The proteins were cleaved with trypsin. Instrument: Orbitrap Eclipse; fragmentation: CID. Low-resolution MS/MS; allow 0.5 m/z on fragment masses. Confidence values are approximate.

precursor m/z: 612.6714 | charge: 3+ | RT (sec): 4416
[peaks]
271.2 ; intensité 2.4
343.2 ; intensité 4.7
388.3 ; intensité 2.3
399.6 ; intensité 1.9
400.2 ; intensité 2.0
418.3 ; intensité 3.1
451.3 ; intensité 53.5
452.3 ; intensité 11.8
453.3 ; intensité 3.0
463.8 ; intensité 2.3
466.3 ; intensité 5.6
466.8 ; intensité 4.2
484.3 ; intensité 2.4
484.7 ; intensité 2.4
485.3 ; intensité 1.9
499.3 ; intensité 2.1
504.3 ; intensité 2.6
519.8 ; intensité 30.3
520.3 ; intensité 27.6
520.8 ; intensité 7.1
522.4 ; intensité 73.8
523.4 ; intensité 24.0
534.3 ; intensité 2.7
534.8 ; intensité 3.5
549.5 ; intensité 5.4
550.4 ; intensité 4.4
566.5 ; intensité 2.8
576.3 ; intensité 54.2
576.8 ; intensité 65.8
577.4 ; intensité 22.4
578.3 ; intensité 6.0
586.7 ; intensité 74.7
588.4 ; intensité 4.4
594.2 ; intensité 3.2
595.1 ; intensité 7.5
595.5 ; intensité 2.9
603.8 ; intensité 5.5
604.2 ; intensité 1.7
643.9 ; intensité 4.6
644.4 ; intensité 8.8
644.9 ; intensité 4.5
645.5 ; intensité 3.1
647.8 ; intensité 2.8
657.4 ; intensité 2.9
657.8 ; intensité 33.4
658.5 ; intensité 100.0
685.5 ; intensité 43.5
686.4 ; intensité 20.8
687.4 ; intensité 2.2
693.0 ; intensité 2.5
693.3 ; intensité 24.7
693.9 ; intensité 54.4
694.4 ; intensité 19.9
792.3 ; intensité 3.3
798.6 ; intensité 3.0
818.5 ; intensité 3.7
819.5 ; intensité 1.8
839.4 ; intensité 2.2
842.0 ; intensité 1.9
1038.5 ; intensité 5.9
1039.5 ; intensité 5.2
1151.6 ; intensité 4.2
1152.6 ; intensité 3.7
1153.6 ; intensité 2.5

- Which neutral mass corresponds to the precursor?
  From (m/z − 1.00728) × 3 we get 1834.992 Da.

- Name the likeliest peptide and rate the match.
  [+304.2071]-LSMGC[+57.0215]GGALYAK[+304.2071]
Chance of being right: 0.99
Competing matches: nothing close

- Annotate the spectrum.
  451.3: y1
522.4: y2
685.5: y3
343.2: y3²⁺
798.6: y4
463.8: y6²⁺
418.3: b1
1038.5: b8
519.8: b8²⁺
1151.6: b9
576.8: b9²⁺
657.8: b10²⁺
693.3: b4 or b11²⁺
452.3: y1 isotope
523.4: y2 isotope
686.4: y3 isotope
1152.6: b9 isotope

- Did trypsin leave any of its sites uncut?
  Missed sites: 0.

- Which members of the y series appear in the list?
  y1, y2, y3, y4 and y6.